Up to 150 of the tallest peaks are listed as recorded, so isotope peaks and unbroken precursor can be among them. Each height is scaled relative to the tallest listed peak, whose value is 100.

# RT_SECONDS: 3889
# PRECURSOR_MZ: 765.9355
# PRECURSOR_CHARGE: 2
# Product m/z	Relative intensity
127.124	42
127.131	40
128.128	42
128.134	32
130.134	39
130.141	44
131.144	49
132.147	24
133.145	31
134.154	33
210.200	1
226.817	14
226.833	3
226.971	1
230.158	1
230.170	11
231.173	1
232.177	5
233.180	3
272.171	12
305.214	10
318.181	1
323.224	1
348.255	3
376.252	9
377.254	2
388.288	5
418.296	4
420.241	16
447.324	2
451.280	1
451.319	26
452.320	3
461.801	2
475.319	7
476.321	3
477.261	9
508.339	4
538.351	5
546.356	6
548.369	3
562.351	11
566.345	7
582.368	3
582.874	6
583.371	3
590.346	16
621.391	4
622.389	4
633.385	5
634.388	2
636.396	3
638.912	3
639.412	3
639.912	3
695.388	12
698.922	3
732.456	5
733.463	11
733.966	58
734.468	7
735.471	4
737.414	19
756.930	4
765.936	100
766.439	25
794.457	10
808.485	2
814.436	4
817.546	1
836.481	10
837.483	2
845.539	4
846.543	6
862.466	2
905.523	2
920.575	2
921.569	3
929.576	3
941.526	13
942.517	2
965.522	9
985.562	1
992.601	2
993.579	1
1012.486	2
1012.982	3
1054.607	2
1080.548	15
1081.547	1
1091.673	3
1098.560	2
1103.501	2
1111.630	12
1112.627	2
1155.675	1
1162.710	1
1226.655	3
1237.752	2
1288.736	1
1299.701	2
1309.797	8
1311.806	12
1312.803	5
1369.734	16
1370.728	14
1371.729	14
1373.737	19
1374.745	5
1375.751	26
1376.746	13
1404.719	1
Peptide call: (+304.21)-DGIFVEDK(+304.21) (0.99)
Mods: a TMTpro tag on the N-terminus and a TMTpro tag on K8; Elemental formula: C57[13C]14H113N11[15N]4O21; Theoretical neutral mass: 1529.8587 Da; Explained intensity: 63%; Precursor neutral mass: 1529.856 Da; Order taken from the database: none
What each peak is: 127.124 is reporter ion | 127.131 is reporter ion | 128.128 is reporter ion | 128.134 is reporter ion | 130.134 is reporter ion | 130.141 is reporter ion | 131.144 is reporter ion | 132.147 is reporter ion | 133.145 is reporter ion | 134.154 is reporter ion | 305.214 is tag ion | 318.181 is internal GIF | 420.241 is b1 | 451.319 is y1 | 452.320 is y1 13C | 477.261 is b2 | 562.351 is a3 | 566.345 is y2 | 590.346 is b3 | 695.388 is y3 | 737.414 is b4 | 756.930 is precursor-18^2+ | 765.936 is precursor^2+ | 766.439 is precursor^2+ 13C | 794.457 is y4 | 808.485 is a5 | 836.481 is b5 | 837.483 is b5 13C | 941.526 is y5 | 965.522 is b6 | 1054.607 is y6 | 1080.548 is b7 | 1081.547 is b7 13C | 1111.630 is y7 | 1112.627 is y7 13C
Likely interfering peptide: (+304.21)-AVASVLM(+15.99)SK(+304.21) [z=2] - 475.319 is b2 | 538.351 is y2 | 546.356 is b3 | 633.385 is b4 | 732.456 is b5 | 845.539 is b6

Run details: The sample was digested using trypsin. Measurements were performed with Orbitrap Fusion Lumos as the instrument.